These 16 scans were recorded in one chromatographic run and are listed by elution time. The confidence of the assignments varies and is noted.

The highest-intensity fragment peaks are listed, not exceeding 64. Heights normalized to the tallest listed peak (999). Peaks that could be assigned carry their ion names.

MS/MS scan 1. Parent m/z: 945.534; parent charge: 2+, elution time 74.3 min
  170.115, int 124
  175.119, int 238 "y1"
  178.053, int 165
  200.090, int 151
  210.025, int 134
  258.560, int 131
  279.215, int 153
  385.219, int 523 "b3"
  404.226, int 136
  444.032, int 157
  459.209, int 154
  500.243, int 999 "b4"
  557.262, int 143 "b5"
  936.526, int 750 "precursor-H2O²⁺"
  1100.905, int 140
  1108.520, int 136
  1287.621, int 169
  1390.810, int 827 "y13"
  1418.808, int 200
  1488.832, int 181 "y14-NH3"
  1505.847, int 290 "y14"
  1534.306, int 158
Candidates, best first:
1. LRDN[Deamidated]GLLAKPTHGDIIR [65%]

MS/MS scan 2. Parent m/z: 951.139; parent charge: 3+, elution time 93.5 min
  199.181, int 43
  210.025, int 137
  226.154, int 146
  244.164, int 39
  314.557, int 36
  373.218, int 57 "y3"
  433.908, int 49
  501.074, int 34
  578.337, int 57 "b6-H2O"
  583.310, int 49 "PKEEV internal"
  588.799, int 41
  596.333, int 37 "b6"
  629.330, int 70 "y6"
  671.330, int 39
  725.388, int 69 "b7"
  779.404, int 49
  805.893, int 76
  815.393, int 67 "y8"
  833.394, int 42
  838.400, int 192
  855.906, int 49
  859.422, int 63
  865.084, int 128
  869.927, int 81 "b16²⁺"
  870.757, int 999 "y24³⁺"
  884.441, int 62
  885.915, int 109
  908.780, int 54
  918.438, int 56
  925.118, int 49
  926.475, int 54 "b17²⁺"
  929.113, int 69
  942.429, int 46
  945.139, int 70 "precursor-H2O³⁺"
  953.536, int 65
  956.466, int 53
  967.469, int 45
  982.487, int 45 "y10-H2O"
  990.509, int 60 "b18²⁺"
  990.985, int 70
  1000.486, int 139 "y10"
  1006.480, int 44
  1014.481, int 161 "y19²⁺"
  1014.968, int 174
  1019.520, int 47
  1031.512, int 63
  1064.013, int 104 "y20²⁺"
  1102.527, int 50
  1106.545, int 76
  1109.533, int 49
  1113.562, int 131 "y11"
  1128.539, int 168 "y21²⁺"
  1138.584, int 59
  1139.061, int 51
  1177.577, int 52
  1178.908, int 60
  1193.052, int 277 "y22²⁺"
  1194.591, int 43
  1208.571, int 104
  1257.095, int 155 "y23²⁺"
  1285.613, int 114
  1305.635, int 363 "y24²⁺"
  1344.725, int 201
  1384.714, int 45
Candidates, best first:
1. AGIPKEEVKEAYMGNVLQGGEGQAPTR plus a sodium ion in place of a proton (+21.982 Da), site not determined [40%]

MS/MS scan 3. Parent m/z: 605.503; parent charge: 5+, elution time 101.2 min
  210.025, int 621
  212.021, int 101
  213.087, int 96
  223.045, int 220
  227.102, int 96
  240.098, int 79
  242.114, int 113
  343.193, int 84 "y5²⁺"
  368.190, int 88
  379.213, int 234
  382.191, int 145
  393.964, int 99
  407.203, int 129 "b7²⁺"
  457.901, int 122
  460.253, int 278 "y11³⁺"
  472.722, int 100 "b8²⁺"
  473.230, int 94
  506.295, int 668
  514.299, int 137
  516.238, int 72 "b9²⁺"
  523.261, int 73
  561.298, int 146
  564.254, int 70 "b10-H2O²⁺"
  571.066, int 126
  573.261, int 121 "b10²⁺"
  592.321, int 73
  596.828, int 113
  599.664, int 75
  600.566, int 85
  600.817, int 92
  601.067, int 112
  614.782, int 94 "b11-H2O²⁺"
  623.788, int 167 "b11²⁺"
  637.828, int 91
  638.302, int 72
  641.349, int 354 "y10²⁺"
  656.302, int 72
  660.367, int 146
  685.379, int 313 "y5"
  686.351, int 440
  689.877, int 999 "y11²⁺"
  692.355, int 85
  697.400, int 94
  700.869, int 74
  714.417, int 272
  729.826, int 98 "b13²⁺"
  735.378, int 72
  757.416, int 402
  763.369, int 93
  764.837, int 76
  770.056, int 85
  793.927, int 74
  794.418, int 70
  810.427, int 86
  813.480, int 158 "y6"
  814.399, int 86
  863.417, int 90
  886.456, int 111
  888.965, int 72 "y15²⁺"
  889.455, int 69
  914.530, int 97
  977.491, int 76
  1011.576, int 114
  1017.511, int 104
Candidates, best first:
1. SFRGHDLMSNTPDSVPPEELKPYHIR via the M+1 peak [90%]
Modifications: none
Elemental formula: C133H204N38O41S
Bonds covered: 10 of 25
Order not fixed by the main ion series: S1-L7, P12-D13, S14-V15, P17-L20, P22-R26

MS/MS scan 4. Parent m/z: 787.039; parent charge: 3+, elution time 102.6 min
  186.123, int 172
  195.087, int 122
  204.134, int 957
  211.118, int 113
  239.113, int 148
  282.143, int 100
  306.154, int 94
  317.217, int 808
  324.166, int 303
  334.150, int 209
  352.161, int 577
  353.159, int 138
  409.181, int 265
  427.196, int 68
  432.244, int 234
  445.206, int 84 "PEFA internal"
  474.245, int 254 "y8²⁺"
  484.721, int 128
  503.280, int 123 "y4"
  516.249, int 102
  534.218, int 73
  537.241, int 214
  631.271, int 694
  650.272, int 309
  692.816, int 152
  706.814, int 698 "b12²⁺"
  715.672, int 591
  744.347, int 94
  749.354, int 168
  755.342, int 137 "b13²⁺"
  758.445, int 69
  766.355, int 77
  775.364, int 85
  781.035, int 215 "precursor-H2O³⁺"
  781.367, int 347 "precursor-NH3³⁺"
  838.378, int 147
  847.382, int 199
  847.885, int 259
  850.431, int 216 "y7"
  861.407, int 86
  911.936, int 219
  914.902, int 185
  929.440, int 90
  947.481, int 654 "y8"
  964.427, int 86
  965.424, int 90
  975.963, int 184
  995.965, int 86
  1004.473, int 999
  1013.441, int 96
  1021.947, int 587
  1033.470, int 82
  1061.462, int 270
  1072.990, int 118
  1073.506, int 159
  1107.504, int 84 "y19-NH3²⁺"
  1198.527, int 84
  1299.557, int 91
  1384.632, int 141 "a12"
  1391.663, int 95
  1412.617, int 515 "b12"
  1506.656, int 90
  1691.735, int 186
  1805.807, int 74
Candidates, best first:
1. KAHNIEDDSRMN[Deamidated]PEFADQIK [30%]
2. KAHN[Deamidated]IEDDSRMNPEFADQIK [25%]
These differ only in where the modification sits.

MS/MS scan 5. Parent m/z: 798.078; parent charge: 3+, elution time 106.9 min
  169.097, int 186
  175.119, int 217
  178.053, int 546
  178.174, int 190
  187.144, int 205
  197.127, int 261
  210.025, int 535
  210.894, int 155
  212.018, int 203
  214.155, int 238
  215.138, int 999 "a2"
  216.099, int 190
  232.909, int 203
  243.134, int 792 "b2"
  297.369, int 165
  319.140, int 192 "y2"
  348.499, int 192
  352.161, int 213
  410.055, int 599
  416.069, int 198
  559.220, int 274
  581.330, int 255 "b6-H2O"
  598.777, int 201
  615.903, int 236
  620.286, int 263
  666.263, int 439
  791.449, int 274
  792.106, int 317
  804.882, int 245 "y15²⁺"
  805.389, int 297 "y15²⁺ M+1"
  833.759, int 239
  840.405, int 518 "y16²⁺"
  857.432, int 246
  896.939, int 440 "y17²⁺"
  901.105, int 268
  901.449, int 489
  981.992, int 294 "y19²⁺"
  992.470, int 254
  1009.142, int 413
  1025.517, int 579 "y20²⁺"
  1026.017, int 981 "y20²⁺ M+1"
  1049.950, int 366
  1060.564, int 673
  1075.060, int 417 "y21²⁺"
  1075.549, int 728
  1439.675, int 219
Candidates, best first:
1. EIVSGLLAAVSSSKASNSKQDYH via the M+1 peak [90%]
Modifications: none
Elemental formula: C102H167N29O37
Bonds covered: 7 of 22
Order not fixed by the main ion series: E1-I2, G5-L6, A9-D21, Y22-H23

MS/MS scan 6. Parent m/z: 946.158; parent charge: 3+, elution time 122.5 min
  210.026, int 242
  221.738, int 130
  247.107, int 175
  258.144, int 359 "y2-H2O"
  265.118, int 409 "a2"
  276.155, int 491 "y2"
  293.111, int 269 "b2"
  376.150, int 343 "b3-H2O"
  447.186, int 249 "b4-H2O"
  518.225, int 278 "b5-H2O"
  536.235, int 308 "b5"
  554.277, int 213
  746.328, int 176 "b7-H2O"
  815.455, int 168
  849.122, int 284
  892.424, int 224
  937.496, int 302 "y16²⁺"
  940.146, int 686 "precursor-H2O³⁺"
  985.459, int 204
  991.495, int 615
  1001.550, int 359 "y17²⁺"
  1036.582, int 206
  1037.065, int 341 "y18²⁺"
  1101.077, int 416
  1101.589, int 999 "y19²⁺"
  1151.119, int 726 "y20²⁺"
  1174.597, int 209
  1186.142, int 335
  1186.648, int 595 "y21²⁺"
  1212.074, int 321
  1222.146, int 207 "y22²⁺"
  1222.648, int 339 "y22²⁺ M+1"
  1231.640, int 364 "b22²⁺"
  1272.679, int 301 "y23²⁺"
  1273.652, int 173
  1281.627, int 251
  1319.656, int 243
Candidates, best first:
1. EYTAAVEAKQ[Deamidated]VAQQEAQRAQFLVEK [20%]
2. EYTAAVEAKQVAQ[Deamidated]QEAQRAQFLVEK [20%]
3. EYTAAVEAKQVAQQ[Deamidated]EAQRAQFLVEK [15%]
4. EYTAAVEAKQVAQQEAQ[Deamidated]RAQFLVEK [15%]
These differ only in where the modification sits.

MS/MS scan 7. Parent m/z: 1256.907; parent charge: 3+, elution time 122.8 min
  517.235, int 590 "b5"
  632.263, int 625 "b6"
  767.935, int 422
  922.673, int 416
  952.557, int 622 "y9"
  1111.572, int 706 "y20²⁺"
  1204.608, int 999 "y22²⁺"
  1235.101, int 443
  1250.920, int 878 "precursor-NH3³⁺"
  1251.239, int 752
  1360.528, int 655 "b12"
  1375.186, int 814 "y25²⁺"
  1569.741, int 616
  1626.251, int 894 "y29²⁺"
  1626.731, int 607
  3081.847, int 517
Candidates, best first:
1. SRTGDDEEEPEDADENAEEELLRGEPLLPAGTQR via the M+1 peak [60%]

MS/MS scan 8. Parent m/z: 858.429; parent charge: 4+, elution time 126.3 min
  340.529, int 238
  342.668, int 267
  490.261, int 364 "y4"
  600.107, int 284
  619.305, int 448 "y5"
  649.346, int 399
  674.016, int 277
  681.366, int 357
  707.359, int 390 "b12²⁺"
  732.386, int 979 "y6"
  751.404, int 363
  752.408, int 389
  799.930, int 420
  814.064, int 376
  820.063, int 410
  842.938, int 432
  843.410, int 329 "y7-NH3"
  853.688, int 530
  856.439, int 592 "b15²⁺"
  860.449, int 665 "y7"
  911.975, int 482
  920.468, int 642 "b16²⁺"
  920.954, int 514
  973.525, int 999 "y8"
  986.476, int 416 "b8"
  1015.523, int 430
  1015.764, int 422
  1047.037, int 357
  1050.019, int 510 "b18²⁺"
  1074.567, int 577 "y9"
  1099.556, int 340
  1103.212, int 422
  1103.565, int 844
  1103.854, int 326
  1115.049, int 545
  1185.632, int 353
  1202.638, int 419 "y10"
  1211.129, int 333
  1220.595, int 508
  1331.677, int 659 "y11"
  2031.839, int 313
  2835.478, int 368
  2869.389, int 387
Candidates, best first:
1. ELEHSRYAKDALNLAQMQEQTLQLEQQSK via the M+1 peak [70%]
2. ELEHSRYAKDALNLAQMQ[Deamidated]EQTLQLEQQSK [5%]
3. ELEHSRYAKDALNLAQ[Deamidated]MQEQTLQLEQQSK [5%]

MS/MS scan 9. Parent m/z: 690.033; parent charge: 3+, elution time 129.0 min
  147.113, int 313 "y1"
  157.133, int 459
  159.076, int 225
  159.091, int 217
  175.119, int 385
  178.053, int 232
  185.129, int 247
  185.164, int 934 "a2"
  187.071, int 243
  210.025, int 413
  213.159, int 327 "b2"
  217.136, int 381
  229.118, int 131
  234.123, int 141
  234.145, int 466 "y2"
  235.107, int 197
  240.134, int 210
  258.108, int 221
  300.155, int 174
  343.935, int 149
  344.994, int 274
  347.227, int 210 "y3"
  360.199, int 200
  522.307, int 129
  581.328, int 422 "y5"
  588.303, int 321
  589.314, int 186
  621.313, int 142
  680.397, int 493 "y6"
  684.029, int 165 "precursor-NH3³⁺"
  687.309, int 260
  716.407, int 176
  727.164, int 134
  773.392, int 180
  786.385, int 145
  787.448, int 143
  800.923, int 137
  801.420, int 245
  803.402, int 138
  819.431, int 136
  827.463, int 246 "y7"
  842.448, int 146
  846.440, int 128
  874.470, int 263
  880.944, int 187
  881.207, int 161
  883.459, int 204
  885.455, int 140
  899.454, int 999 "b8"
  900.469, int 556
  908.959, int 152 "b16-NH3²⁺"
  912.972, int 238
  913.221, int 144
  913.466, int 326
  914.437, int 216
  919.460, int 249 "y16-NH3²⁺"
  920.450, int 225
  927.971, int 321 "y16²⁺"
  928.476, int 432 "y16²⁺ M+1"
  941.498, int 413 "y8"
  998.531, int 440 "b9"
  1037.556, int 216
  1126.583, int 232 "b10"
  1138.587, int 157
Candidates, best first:
1. LVTQRDADVQNFVSFISK via the M+1 peak [98%]
Modifications: none
Elemental formula: C92H147N25O29
Bonds covered: 10 of 17
Order not fixed by the main ion series: L1-V2, T3-D8, S14-F15

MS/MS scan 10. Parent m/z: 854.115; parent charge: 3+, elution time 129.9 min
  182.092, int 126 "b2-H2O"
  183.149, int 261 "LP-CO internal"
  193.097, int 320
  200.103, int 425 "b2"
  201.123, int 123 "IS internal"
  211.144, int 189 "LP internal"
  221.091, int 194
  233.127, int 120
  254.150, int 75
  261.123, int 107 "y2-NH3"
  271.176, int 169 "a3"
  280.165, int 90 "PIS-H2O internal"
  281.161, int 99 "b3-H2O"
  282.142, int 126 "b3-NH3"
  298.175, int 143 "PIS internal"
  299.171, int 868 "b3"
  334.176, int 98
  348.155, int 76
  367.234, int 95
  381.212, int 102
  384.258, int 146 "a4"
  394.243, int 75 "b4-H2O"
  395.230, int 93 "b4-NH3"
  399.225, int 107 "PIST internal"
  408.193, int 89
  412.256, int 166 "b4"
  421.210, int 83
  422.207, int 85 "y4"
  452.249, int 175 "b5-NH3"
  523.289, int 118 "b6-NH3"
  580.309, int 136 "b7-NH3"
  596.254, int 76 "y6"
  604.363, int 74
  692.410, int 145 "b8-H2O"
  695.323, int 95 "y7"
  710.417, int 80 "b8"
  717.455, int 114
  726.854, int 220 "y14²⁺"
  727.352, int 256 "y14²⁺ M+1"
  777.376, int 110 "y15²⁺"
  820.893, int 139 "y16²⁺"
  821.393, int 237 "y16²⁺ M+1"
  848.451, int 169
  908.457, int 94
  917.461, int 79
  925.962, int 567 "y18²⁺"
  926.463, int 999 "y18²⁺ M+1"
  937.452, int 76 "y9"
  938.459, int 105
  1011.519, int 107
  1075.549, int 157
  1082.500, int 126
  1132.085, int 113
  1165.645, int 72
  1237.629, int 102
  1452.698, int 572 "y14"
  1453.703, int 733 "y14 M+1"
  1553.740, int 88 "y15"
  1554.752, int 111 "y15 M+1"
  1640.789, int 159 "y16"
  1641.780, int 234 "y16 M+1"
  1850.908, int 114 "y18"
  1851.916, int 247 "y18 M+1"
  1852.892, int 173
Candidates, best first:
1. QAVLGAGLPISTPCTTINKVCASGMK [90%]
Modifications: none
Elemental formula: C109H190N30O34S3
Bonds covered: 11 of 25
Order not fixed by the main ion series: Q1-A2, G5-L8, P9-I10, P13-I17, N18-K19, C21-A22, S23-K26

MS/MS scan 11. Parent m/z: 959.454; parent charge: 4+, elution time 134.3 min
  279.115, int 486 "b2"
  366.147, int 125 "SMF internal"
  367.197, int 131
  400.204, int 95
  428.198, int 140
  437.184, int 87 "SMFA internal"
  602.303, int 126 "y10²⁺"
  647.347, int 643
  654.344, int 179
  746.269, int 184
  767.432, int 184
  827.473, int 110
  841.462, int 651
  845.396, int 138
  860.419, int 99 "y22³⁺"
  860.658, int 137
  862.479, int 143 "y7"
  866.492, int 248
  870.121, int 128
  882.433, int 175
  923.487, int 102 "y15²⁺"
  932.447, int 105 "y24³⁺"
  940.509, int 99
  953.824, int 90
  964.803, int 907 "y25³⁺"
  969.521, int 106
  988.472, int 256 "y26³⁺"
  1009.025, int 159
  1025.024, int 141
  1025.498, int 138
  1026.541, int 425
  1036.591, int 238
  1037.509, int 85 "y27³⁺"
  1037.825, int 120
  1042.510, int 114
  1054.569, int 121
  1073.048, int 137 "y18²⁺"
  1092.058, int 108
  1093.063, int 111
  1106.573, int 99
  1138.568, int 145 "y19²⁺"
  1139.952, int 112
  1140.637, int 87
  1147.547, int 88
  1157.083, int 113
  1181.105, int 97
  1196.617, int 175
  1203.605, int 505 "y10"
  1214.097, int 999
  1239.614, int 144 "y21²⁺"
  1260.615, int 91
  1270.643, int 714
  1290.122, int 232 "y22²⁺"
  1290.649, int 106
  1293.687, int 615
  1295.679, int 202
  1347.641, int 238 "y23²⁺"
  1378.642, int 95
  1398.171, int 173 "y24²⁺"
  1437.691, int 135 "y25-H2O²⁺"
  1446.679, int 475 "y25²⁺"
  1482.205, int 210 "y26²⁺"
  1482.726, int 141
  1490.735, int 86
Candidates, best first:
1. FMVQSMFAPTDTSDMEAVWKEAKPEDLMDSKLR via the M+1 peak [90%]
Modifications: none
Elemental formula: C167H261N41O54S4
Bonds covered: 13 of 32
Order not fixed by the main ion series: F1-M2, V3-M6, S13-D14, E16-V18, W19-K23, P24-D26, L27-R33

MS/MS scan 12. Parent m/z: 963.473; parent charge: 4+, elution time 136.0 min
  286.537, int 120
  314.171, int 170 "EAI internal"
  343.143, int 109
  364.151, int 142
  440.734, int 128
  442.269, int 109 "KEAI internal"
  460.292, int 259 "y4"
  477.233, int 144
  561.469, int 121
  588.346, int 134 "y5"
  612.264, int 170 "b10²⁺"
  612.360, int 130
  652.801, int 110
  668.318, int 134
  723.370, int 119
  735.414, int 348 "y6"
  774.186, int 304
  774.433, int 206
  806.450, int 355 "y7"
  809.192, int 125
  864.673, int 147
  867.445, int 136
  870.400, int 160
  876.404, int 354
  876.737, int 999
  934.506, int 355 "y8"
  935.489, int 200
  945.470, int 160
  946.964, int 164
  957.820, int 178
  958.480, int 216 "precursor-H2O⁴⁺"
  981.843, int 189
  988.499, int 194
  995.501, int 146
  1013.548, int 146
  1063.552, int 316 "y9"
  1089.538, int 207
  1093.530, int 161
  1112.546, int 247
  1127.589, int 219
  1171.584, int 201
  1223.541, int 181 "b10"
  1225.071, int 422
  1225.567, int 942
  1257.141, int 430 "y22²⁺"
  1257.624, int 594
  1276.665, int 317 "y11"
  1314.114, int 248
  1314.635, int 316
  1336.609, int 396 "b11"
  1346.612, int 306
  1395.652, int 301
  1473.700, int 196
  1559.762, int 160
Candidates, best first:
1. AQAWC[Carbamidomethyl]YSKNNIPYFETSAKEAINVEQAFQTIAR via the M+2 peak [90%]
Modifications: carbamidomethylation on C5
Elemental formula: C172H258N46O53S
Bonds covered: 9 of 32
Order not fixed by the main ion series: A1-N10, P12-I22, N23-V24, T30-R33

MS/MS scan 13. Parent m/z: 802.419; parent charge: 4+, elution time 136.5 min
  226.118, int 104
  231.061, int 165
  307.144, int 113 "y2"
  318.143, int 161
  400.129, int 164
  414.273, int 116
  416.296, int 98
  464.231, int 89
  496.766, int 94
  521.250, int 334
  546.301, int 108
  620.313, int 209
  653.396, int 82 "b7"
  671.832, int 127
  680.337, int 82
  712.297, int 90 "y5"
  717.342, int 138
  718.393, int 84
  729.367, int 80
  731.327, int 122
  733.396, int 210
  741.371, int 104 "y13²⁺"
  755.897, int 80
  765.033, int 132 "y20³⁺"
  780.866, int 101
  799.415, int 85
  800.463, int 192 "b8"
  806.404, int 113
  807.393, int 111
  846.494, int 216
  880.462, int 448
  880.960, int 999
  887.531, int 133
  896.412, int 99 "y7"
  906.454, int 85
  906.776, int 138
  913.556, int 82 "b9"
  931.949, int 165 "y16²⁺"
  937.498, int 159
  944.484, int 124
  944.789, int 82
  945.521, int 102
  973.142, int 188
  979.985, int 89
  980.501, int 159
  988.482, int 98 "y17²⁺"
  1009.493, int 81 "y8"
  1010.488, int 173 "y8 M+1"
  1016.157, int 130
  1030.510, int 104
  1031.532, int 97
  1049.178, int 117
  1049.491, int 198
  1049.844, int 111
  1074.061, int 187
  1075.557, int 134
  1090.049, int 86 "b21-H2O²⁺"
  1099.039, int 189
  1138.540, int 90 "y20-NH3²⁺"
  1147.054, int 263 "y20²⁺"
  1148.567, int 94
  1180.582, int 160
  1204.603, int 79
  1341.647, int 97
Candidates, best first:
1. GKSPGIIFIPGYLSYMN[Deamidated]GTKALAIEEFC[Carbamidomethyl]K via the M+1 peak [85%]
Modifications: deamidation on N17 and carbamidomethylation on C28
Elemental formula: C148H229N33O42S2
Bonds covered: 10 of 28
Order not fixed by the main ion series: G1-I7, P10-Y12, S14-M16, N17-A21, A23-I24, E25-F27, C28-K29

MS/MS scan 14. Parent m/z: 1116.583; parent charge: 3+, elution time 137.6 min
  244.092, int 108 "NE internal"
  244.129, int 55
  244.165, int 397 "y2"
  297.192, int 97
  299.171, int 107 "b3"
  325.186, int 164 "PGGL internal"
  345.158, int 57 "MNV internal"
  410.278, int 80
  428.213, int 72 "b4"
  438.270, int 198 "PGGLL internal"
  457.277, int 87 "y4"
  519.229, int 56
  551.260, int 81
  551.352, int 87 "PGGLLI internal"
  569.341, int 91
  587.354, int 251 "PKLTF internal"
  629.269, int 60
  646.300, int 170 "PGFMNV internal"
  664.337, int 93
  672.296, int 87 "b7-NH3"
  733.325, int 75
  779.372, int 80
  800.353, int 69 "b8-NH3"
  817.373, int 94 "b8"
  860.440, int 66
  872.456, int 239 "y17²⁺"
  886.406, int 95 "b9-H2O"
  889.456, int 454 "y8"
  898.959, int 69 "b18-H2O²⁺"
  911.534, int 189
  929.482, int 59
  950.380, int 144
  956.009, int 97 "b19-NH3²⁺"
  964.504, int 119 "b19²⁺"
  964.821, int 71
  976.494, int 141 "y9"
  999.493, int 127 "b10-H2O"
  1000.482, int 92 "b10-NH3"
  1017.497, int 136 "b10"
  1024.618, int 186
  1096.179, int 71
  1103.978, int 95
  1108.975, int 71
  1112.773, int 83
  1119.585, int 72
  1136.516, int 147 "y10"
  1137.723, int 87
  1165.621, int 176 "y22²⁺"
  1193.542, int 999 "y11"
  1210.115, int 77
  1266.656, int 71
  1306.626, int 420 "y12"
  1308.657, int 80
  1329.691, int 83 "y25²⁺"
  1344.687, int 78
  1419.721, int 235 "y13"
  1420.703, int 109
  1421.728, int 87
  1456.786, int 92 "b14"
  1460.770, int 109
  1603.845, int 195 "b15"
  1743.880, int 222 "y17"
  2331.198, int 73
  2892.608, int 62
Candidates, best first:
1. ALNEGGFQSIPKLTFPGGLLIGC[Carbamidomethyl]SPGFMNVPK via the M+1 peak [90%]
Modifications: carbamidomethylation on C23
Elemental formula: C153H240N38O42S2
Bonds covered: 15 of 31
Order not fixed by the main ion series: A1-N3, G5-F7, S9-I10, P11-T14, P16-L19, P25-M28, N29-V30, P31-K32

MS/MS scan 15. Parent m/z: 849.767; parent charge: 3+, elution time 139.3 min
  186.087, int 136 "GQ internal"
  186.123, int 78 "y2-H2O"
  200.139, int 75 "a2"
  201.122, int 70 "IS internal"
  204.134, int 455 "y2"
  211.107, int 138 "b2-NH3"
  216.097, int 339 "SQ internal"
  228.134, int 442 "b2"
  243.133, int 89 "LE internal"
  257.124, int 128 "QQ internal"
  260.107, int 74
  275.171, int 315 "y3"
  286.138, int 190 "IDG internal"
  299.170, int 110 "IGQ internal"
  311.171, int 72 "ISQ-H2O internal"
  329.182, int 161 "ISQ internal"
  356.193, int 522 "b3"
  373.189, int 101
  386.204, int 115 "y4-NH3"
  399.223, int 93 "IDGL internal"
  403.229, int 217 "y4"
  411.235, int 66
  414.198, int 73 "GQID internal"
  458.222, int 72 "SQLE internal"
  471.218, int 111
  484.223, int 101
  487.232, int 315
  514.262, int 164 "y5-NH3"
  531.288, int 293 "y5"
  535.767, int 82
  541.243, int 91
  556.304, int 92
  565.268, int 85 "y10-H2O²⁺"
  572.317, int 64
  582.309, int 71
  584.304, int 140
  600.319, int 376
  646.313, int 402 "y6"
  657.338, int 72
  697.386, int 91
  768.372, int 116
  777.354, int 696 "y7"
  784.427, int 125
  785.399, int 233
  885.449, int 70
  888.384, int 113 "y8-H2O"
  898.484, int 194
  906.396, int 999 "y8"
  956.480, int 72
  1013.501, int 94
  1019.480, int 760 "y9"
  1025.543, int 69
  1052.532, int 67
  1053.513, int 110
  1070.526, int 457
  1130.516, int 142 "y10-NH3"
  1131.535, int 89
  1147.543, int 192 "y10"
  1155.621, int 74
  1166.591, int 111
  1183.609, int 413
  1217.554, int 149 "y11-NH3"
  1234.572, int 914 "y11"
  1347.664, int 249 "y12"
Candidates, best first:
1. VQQM[Oxidation]IGQIDGLISQLEMDQQAGK via the M+1 peak [85%]
Modifications: oxidation on M4
Elemental formula: C106H180N30O38S2
Bonds covered: 13 of 22
Order not fixed by the main ion series: V1-Q2, M4-L11, G22-K23

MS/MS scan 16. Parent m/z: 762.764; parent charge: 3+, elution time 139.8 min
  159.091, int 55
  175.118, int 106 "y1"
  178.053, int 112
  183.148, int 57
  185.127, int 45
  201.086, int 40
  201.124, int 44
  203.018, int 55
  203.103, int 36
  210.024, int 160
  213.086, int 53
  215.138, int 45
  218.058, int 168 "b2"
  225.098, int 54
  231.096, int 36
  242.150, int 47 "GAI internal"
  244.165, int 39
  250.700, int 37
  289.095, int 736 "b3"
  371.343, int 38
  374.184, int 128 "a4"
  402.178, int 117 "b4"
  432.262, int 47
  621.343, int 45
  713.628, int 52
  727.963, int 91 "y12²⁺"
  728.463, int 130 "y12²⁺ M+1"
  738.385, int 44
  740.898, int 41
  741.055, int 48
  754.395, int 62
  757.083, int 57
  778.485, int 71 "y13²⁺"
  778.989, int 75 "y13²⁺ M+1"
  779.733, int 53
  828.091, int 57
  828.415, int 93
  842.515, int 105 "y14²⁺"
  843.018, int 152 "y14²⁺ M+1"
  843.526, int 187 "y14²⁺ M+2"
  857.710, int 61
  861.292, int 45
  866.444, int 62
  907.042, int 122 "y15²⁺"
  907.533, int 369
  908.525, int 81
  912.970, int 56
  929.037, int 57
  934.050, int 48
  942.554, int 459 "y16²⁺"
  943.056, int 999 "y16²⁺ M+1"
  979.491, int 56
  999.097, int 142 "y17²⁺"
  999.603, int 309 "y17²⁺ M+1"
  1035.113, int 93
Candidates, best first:
1. C[Carbamidomethyl]GAIAEQTPILLLFLLRNSR via the M+1 peak [90%]
Modifications: carbamidomethylation on C1
Elemental formula: C102H173N29O28S
Bonds covered: 8 of 19
Order not fixed by the main ion series: C1-G2, P9-S19

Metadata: The study covers Homo sapiens and Mus musculus. Enzyme used for proteolysis: trypsin. Measured on Q Exactive.